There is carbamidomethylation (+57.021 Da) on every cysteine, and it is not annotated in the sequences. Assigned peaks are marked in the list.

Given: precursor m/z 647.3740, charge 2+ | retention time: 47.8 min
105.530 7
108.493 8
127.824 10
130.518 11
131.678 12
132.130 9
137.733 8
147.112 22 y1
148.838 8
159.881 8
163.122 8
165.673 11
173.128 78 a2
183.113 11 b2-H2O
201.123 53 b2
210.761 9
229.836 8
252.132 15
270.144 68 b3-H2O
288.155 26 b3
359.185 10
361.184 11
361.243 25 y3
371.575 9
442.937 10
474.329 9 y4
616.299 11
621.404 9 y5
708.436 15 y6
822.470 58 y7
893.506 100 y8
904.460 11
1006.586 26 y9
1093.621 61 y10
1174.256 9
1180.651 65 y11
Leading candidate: ISSLANSFLTIK
ID confidence: almost certain
Molecular formula: C59H100N14O18 | Theoretical neutral mass: 1292.7340 Da | Mass error: -0.4 ppm | Backbone bonds with an ion: 10 of 11 | Source protein: Interleukin-20 (IL20, Q9NYY1) | Location: 109-120 | Observed mass: 1292.733 Da

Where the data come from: The sample material stems from Homo sapiens. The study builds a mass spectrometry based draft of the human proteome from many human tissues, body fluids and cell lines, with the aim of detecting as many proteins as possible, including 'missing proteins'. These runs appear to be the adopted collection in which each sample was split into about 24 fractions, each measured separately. Proteins were proteolysed with trypsin. Dissociation method: HCD.